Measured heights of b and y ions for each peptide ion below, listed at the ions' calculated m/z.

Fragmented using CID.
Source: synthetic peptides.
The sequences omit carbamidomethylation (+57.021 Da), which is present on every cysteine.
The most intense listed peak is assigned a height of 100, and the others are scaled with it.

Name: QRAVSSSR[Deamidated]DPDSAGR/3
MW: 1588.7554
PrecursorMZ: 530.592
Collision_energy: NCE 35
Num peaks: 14
301.648 3 y(6)(2+)
390.210 13 y(4)
437.230 4 b(8)(2+)
481.220 8 y(9)(2+)
494.744 2 b(9)(2+)
505.237 1 y(5)
524.736 71 y(10)(2+)
568.252 100 y(11)(2+)
600.784 2 b(11)(2+)
602.289 15 y(6)
617.787 10 y(12)(2+)
644.300 1 b(12)(2+)
653.305 36 y(13)(2+)
717.316 2 y(7)

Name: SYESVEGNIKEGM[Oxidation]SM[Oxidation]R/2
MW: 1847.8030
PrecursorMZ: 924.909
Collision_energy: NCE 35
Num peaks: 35
322.154 2 y(2)
380.145 4 b(3)
409.186 9 y(3)
467.177 7 b(4)
492.236 3 y(8)(2+)
549.258 83 y(9)(2+)
554.269 1 b(10)(2+)
556.222 3 y(4)
566.246 12 b(5)
613.243 65 y(5)
618.791 5 b(11)(2+)
642.290 15 y(11)(2+)
647.302 3 b(12)(2+)
695.288 29 b(6)
735.340 47 y(13)(2+)
742.286 77 y(6)
752.310 9 b(7)
764.335 2 b(14)(2+)
799.861 28 y(14)(2+)
837.853 4 b(15)(2+)
866.353 9 b(8)
870.381 93 y(7)
881.393 17 y(15)(2+)
979.437 57 b(9)
983.465 22 y(8)
1097.508 14 y(9)
1107.532 13 b(10)
1154.529 100 y(10)
1236.574 96 b(11)
1283.572 45 y(11)
1293.596 9 b(12)
1382.640 5 y(12)
1440.631 10 b(13)
1469.672 3 y(13)
1527.663 3 b(14)

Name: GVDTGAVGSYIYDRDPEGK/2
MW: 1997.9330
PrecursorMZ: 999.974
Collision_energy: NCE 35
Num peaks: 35
333.177 1 y(3)
373.172 1 b(4)
430.230 59 y(4)
501.230 6 b(6)
545.257 3 y(5)
600.299 7 b(7)
700.328 4 y(12)(2+)
701.358 42 y(6)
727.849 1 b(14)(2+)
744.352 2 b(9)
749.862 5 y(13)(2+)
785.381 5 y(14)(2+)
813.892 9 y(15)(2+)
816.385 14 y(7)
833.889 1 b(16)(2+)
864.415 90 y(16)(2+)
898.410 3 b(17)(2+)
907.416 4 b(10)
921.929 25 y(17)(2+)
926.921 3 b(18)(2+)
971.463 3 y(18)(2+)
979.448 26 y(8)
1020.500 3 b(11)
1092.532 16 y(9)
1183.563 3 b(12)
1255.595 12 y(10)
1298.590 24 b(13)
1342.627 11 y(11)
1399.649 47 y(12)
1454.691 6 b(14)
1498.717 10 y(13)
1569.718 100 b(15)
1626.776 2 y(15)
1795.813 9 b(17)
1852.835 1 b(18)

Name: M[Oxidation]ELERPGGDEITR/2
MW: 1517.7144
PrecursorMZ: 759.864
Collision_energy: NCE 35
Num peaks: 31
276.167 7 y(2)
277.085 12 b(2)
345.674 4 y(6)(2+)
386.687 3 b(6)(2+)
389.251 26 y(3)
390.169 34 b(3)
415.197 1 b(7)(2+)
422.712 4 y(8)(2+)
443.708 2 b(8)(2+)
501.221 80 b(9)(2+)
518.293 92 y(4)
519.212 52 b(4)
565.283 6 y(10)(2+)
621.826 81 y(11)(2+)
622.285 45 b(11)(2+)
633.320 22 y(5)
672.809 11 b(12)(2+)
675.313 38 b(5)
686.347 22 y(12)(2+)
690.342 14 y(6)
772.366 3 b(6)
844.416 100 y(8)
886.409 2 b(8)
1000.517 21 y(9)
1001.436 73 b(9)
1129.560 11 y(10)
1130.478 31 b(10)
1242.644 12 y(11)
1243.562 17 b(11)
1344.610 10 b(12)
1371.686 8 y(12)

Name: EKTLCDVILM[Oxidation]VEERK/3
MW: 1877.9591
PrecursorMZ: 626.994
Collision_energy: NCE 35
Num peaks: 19
258.145 1 b(2)
303.214 5 y(2)
359.193 1 b(3)
404.205 2 y(6)(2+)
432.257 5 y(3)
460.747 6 y(7)(2+)
517.289 3 y(8)(2+)
561.299 5 y(4)
566.823 7 y(9)(2+)
610.307 1 b(10)(2+)
624.337 2 y(10)(2+)
660.367 5 y(5)
704.352 28 y(11)(2+)
760.894 23 y(12)(2+)
788.883 1 b(13)(2+)
807.403 4 y(6)
811.418 100 y(13)(2+)
866.934 7 b(14)(2+)
920.487 2 y(7)

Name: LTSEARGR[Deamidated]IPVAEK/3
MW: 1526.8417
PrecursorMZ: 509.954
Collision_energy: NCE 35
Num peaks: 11
215.139 7 b(2)
272.160 2 y(5)(2+)
436.733 1 b(8)(2+)
493.275 2 b(9)(2+)
543.314 5 y(5)
549.325 6 y(10)(2+)
613.846 3 y(11)(2+)
656.398 3 y(6)
657.362 100 y(12)(2+)
691.375 1 b(13)(2+)
707.886 9 y(13)(2+)

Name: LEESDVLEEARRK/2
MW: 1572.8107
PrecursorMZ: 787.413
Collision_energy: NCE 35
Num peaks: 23
243.134 3 b(2)
303.214 9 y(2)
372.177 4 b(3)
394.722 4 y(6)(2+)
451.264 2 y(7)(2+)
459.209 2 b(4)
500.799 100 y(8)(2+)
530.352 13 y(4)
574.235 7 b(5)
601.828 69 y(10)(2+)
659.395 24 y(5)
666.349 71 y(11)(2+)
673.304 12 b(6)
714.360 34 b(12)(2+)
730.871 2 y(12)(2+)
901.521 2 y(7)
915.431 7 b(8)
1000.590 5 y(8)
1044.473 5 b(9)
1115.510 2 b(10)
1271.611 11 b(11)
1331.691 1 y(11)
1427.713 2 b(12)

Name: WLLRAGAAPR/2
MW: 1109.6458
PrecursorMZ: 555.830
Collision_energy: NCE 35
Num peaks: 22
175.119 16 y(1)
272.172 58 y(2)
300.171 20 b(2)
320.700 2 b(5)(2+)
343.209 10 y(3)
349.211 6 b(6)(2+)
384.729 2 b(7)(2+)
406.248 10 y(8)(2+)
413.255 6 b(3)
414.246 7 y(4)
420.248 2 b(8)(2+)
462.791 11 y(9)(2+)
471.267 37 y(5)
542.305 72 y(6)
569.356 17 b(4)
640.393 4 b(5)
697.414 5 b(6)
698.406 4 y(7)
768.452 20 b(7)
811.490 27 y(8)
839.489 100 b(8)
936.541 26 b(9)

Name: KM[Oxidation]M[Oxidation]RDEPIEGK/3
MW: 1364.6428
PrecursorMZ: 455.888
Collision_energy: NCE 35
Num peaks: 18
147.113 2 y(1)
204.134 44 y(2)
272.160 2 y(5)(2+)
290.141 1 b(4)(2+)
333.177 1 y(3)
347.654 7 b(5)(2+)
412.175 14 b(6)(2+)
423.173 4 b(3)
446.261 3 y(4)
472.246 1 y(8)(2+)
517.244 4 b(8)(2+)
543.314 16 y(5)
545.763 4 y(9)(2+)
581.765 100 b(9)(2+)
610.276 12 b(10)(2+)
619.281 46 y(10)(2+)
672.356 4 y(6)
823.344 2 b(6)

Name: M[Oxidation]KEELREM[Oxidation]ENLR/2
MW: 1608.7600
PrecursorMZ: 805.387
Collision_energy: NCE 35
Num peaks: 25
276.138 4 b(2)
288.203 7 y(2)
402.246 74 y(3)
405.180 10 b(3)
531.289 8 y(4)
534.223 13 b(4)
538.779 50 y(8)(2+)
540.247 1 b(8)(2+)
603.301 100 y(9)(2+)
604.768 5 b(9)(2+)
647.307 4 b(5)
667.822 25 y(10)(2+)
678.324 38 y(5)
718.331 12 b(11)(2+)
731.870 48 y(11)(2+)
807.367 2 y(6)
932.451 43 b(7)
963.468 3 y(7)
1076.552 26 y(8)
1079.486 6 b(8)
1205.594 3 y(9)
1208.529 40 b(9)
1322.572 2 b(10)
1334.637 4 y(10)
1435.656 17 b(11)